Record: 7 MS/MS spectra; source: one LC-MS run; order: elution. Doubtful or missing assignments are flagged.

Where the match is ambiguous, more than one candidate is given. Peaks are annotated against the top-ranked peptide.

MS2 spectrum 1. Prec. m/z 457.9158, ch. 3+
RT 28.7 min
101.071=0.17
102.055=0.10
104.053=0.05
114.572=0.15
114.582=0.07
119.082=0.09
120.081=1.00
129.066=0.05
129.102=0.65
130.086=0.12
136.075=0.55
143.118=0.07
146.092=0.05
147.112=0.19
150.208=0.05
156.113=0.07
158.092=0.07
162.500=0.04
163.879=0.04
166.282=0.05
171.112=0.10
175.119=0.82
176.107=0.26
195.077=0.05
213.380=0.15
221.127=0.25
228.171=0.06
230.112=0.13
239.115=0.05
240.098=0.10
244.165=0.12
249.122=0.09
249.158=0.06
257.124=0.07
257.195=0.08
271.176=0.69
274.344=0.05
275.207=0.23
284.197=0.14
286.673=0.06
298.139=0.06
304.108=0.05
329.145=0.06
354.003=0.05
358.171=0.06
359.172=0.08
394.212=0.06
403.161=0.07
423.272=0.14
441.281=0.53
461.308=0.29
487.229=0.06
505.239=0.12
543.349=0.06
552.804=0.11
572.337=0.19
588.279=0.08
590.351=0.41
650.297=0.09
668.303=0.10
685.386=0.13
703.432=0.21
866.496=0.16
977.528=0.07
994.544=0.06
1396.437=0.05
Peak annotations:
y1 147.112
y2 275.207
y4 461.308
y5 590.351
y6 703.432
y7 866.496
y8 994.544
b2 249.122
b4 505.239
b5 668.303
y1-H2O 129.102
y1-NH3 130.086
y2-H2O 257.195
y5-H2O 572.337
y5-H2O++ 286.673
y8-NH3 977.528
y9-H2O++ 552.804
b3-H2O 359.172
b4-H2O 487.229
b5-H2O 650.297
a2 221.127
int. VK 228.171
int. TQ 230.112
int. QQ 257.124
int. TQQ 358.171
imm Q 101.071
imm E 102.055
imm F 120.081
imm Y 136.075
Rank 1: FTQQYIESVKK via the M+1 peak
Est. probability: 99%
Chemical formula: C63H99N15O19 | Order not fixed by the main ion series: F1-T2, S8-V9

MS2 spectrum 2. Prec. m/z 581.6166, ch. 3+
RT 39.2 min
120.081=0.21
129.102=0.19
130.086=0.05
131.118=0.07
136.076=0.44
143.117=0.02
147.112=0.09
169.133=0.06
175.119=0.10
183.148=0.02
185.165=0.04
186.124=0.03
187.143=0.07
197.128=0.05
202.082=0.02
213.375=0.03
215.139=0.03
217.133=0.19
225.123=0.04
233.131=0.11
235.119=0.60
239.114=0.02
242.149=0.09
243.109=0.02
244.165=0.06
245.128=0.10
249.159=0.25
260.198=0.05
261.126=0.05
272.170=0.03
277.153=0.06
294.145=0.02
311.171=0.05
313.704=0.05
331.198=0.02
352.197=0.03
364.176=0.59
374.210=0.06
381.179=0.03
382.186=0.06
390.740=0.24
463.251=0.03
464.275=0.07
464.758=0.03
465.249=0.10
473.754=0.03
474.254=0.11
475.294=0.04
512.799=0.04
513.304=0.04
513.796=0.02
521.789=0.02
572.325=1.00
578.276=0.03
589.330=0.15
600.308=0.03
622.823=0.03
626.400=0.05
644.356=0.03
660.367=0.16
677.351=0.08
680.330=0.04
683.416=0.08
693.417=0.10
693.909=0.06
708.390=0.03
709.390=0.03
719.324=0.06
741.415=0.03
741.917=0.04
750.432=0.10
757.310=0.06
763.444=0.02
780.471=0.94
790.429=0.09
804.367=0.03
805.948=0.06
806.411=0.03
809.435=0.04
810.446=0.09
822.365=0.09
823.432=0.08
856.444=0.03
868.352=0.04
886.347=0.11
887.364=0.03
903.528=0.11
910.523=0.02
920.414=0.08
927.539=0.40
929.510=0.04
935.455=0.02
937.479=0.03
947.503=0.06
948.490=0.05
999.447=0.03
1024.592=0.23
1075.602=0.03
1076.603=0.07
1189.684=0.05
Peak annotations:
y1 147.112
y2 260.198
y4 475.294
y5 589.330
y6 660.367
y7 823.432
y8 937.479
b9 920.414
y1-H2O 129.102
y1-NH3 130.086
y7-NH3 806.411
imm F 120.081
imm Y 136.076
Rank 1: KVDN[+0.9840]GGFSNYANSQLK
Est. probability: 80%
Lower-ranked matches: anything else 20%

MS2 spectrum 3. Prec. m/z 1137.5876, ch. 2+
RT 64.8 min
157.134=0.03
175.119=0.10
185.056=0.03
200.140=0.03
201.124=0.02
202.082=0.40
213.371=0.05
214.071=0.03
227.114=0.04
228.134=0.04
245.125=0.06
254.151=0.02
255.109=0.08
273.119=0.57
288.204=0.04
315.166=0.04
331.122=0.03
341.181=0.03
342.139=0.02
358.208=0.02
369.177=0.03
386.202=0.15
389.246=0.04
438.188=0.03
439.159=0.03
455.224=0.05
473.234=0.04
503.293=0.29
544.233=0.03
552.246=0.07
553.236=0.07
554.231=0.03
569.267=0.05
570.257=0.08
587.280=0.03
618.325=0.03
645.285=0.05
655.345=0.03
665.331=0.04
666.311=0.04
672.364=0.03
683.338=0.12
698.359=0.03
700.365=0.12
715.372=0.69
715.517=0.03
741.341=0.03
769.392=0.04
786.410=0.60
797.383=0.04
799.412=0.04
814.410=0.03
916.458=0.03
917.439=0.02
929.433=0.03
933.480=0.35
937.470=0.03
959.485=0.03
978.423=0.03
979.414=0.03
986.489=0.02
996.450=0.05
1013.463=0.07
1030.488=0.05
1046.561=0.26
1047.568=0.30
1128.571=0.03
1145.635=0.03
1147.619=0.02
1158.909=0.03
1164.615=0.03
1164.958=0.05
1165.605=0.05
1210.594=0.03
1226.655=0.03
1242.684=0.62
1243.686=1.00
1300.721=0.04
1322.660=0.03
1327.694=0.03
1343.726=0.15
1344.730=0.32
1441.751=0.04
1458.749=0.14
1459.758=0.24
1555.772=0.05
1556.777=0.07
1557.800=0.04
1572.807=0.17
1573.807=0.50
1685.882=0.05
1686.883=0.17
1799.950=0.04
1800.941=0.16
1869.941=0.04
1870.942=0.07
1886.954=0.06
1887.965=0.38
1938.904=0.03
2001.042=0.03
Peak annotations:
y1 175.119
y2 288.204
y3 389.246
y4 503.293
y5 618.325
y6 715.372
y7 786.410
y8 933.480
y9 1046.561
y10 1145.635
y11 1242.684
y12 1343.726
y12++ 672.364
y13 1458.749
y14 1572.807
y15 1685.882
y16 1799.950
y17 1886.954
b2 202.082
b3 273.119
b4 386.202
b5 473.234
b6 587.280
b7 700.365
b8 814.410
b9 929.433
b10 1030.488
b15 1557.800
y6-NH3 698.359
y7-NH3 769.392
y8-NH3 916.458
y13-NH3 1441.751
y14-NH3 1555.772
y17-NH3 1869.941
b2-NH3 185.056
b3-H2O 255.109
b4-NH3 369.177
b5-H2O 455.224
b6-H2O 569.267
b6-NH3 570.257
b7-NH3 683.338
b8-NH3 797.383
b10-NH3 1013.463
b13-NH3 1322.660
a3 245.125
a4 358.208
int. NL-CO 200.140
int. IS 201.124
int. NL 228.134
int. ISN 315.166
int. NDT 331.122
y9 iso1 1047.568
y11 iso1 1243.686
y12 iso1 1344.730
y13 iso1 1459.758
y14-NH3 iso1 1556.777
y14 iso1 1573.807
y15 iso1 1686.883
y16 iso1 1800.941
y17-NH3 iso1 1870.942
y17 iso1 1887.965
Rank 1: NSAISNLNDTPVLFAPDNTIR via the M+2 peak
Est. probability: 99%
Chemical formula: C98H158N28O34 | Order not fixed by the main ion series: N1-S2

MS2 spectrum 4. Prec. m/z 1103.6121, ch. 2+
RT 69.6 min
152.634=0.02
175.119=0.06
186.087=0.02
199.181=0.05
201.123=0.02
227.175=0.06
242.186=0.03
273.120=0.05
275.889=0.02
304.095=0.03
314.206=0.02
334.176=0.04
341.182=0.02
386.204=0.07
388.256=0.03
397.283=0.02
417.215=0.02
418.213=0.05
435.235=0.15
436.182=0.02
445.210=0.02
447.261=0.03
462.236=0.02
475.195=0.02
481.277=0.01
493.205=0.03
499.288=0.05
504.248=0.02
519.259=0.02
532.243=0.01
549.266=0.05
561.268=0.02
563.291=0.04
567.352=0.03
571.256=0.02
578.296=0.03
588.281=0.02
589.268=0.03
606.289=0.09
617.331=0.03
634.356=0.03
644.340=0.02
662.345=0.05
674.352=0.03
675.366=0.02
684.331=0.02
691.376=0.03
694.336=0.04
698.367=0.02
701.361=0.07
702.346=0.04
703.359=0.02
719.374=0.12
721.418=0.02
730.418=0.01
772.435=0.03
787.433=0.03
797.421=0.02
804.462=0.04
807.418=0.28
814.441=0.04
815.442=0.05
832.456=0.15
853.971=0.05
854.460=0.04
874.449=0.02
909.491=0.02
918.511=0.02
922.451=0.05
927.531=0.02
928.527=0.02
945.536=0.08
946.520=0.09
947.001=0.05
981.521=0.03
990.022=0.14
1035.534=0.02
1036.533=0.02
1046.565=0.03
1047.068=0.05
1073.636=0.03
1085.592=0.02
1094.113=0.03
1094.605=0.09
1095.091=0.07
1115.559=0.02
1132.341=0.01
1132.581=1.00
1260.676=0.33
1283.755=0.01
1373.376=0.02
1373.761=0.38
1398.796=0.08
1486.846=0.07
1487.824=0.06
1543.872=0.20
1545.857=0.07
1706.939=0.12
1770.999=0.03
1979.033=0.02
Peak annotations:
y1 175.119
y3 435.235
y4 563.291
y5 694.336
y6 807.418
y7 922.451
y8 1035.534
y9 1132.581
y10 1260.676
y11 1373.761
y12 1486.846
y13 1543.872
y13++ 772.435
y14 1706.939
y14++ 853.971
y16++ 946.520
y17 1979.033
y17++ 990.022
y18++ 1046.565
b2 227.175
b3 314.206
b5 499.288
b6 662.345
b7 719.374
b8 832.456
b9 945.536
b10 1073.636
b12 1283.755
b13 1398.796
b16 1770.999
y3-NH3 418.213
y9-NH3 1115.559
y15-NH3++ 909.491
y17-NH3++ 981.521
b5-H2O 481.277
b6-H2O 644.340
b7-H2O 701.361
b7-NH3 702.346
b8-H2O 814.441
b8-NH3 815.442
b9-H2O 927.531
b9-NH3 928.527
a2 199.181
a6 634.356
a7 691.376
a8 804.462
parent-H2O++ 1094.113
parent-NH3++ 1094.605
int. GQ 186.087
int. LS 201.123
int. LK 242.186
int. SGQ 273.120
int. YGI 334.176
int. LSGQ 386.204
int. SGQY 436.182
int. YGIL 447.261
int. QYGI 462.236
y8 iso1 1036.533
y18++ iso1 1047.068
Rank 1: ILSGQYGILKPLDLMQPYR via the M+1 peak
Est. probability: 99%
Chemical formula: C102H165N25O27S | Order not fixed by the main ion series: G4-Q5, P17-Y18

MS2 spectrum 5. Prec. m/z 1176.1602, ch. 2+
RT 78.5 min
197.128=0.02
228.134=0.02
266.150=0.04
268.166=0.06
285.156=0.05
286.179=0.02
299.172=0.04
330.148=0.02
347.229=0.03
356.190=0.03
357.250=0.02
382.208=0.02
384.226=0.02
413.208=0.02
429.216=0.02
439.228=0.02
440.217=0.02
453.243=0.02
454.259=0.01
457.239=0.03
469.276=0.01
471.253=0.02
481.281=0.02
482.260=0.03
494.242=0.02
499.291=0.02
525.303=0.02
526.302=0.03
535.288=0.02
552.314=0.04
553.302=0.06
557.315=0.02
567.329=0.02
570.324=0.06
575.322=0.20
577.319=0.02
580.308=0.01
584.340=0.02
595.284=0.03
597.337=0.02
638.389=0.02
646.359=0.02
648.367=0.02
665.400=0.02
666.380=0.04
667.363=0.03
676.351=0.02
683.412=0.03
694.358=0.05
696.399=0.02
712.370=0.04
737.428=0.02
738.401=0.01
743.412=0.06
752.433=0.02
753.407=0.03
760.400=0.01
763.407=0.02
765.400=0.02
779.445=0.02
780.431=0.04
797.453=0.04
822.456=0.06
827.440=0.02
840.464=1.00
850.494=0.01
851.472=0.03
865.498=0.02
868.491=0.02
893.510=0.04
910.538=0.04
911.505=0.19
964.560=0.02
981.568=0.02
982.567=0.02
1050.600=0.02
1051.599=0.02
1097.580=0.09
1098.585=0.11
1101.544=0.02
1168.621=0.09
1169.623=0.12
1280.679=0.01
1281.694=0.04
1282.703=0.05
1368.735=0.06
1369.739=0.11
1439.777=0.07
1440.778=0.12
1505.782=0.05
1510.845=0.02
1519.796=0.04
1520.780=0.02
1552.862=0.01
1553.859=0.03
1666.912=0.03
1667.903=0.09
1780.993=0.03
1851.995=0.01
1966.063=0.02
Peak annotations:
y3 347.229
y5 575.322
y6 646.359
y7 743.412
y8 840.464
y9 911.505
y10 1097.580
y11 1168.621
y12 1281.694
y13 1368.735
y14 1439.777
y15 1552.862
y16 1666.912
b3 286.179
b5 499.291
b6 570.324
b7 683.412
b8 797.453
b9 910.538
b10 981.568
y5-H2O 557.315
y8-H2O 822.456
y13-NH3++ 676.351
b2-H2O 197.128
b3-H2O 268.166
b5-H2O 481.281
b5-NH3 482.260
b6-H2O 552.314
b6-NH3 553.302
b7-H2O 665.400
b7-NH3 666.380
b8-H2O 779.445
b8-NH3 780.431
b9-NH3 893.510
b10-NH3 964.560
b11-H2O 1050.600
int. IN 228.134
int. APP 266.150
int. AVN 285.156
int. NAI 299.172
int. PMT 330.148
int. AVNA 356.190
int. PMTV 429.216
int. PPAPM 494.242
b10 iso1 982.567
b11-H2O iso1 1051.599
y10 iso1 1098.585
y11 iso1 1169.623
y12 iso1 1282.703
y13 iso1 1369.739
y14 iso1 1440.778
y15 iso1 1553.859
y16 iso1 1667.903
Rank 1: LTAVNAINLASLAWAPPAPMTVK via the M+2 peak
Est. probability: 99%
Chemical formula: C108H177N27O29S | Order not fixed by the main ion series: L1-A3, V4-N5, P19-M20, T21-K23

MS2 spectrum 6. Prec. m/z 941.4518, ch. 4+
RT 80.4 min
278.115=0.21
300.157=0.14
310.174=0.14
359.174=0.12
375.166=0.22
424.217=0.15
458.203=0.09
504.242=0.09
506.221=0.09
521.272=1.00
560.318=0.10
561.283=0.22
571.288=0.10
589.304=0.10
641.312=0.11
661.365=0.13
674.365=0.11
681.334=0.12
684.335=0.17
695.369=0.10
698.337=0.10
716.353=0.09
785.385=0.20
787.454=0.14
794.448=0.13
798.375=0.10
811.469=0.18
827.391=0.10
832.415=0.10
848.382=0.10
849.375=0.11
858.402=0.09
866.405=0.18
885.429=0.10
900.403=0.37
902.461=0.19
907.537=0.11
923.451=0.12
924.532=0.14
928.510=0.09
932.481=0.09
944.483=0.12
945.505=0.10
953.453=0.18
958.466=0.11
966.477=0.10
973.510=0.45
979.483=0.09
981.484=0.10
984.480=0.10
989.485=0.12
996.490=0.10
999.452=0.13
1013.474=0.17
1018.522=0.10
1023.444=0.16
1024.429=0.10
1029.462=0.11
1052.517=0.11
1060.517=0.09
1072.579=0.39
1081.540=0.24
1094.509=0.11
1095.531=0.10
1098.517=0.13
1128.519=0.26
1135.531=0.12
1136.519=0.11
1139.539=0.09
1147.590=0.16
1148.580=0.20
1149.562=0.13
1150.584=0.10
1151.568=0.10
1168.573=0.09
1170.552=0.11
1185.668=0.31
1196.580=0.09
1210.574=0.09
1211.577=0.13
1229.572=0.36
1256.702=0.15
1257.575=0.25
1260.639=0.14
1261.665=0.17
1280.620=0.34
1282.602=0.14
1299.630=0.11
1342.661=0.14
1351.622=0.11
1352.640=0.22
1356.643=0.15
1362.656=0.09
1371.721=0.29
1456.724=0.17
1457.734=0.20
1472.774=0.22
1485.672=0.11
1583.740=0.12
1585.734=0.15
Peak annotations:
y2 310.174
y3 424.217
y4 561.283
y5 674.365
y6 787.454
y7 902.461
y8 973.510
y9 1072.579
y10 1185.668
y11 1256.702
y12 1371.721
y13 1472.774
y17++ 966.477
y22++ 1210.574
y27+++ 996.490
b3 359.174
b12 1342.661
y7-NH3 885.429
b21-H2O++ 1136.519
int. N[+0.9840]AL 300.157
int. SWT 375.166
Rank 1: MLNSVDDFAHLVGGSWTTDNETN[+0.9840]ALVADLLHNYK via the M+1 peak
Est. probability: 90%
Chemical formula: C165H249N43O56S | Order not fixed by the main ion series: M1-N3, S4-D7, F8-V12, G13-T17, T18-E21, Y33-K34

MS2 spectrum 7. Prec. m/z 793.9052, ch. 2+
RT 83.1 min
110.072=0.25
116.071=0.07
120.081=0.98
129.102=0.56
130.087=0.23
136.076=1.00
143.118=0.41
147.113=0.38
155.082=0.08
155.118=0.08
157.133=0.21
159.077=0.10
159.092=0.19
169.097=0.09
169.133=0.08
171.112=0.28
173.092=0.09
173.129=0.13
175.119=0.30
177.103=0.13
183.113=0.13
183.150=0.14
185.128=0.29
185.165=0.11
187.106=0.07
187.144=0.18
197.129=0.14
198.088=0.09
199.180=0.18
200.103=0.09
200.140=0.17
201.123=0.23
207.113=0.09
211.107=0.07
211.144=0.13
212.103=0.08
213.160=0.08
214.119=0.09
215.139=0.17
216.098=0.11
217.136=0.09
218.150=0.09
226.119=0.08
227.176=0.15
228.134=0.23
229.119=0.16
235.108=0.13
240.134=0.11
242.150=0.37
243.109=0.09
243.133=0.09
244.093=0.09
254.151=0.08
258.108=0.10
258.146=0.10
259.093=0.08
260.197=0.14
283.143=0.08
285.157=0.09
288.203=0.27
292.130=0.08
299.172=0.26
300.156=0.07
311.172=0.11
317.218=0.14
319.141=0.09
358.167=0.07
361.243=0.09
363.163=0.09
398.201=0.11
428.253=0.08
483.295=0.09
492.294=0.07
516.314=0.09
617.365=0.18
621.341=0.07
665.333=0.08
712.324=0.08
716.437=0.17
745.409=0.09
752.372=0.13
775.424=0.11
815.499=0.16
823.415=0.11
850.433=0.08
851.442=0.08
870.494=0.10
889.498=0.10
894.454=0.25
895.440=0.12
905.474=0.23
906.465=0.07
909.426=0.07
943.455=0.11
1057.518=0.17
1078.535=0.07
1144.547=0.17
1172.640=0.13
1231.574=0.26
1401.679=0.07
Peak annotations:
y1 175.119
y4 492.294
y5 621.341
y6 752.372
y7 823.415
y8 894.454
y9 1057.518
y10 1144.547
y11 1231.574
y13 1401.679
b2 185.128
b3 242.150
a2 157.133
int. GLS-H2O 240.134
int. GLS 258.146
imm F 120.081
imm Y 136.076
Rank 1: ALGLSSYAAMEAFVR via the M+1 peak
Est. probability: 99%
Chemical formula: C71H112N18O21S | Order not fixed by the main ion series: A1-L2, A12-V14

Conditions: Species sampled: Maribacter sp. MAR_2009_72. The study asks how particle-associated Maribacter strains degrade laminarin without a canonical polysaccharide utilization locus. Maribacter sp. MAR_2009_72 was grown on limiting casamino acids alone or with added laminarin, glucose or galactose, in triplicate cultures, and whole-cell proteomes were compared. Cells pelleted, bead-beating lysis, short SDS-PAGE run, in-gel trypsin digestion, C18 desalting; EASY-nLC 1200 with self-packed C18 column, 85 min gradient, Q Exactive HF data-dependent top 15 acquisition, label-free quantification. Digestion enzyme: trypsin. MS2 spectra: HCD, acquired on Q Exactive HF.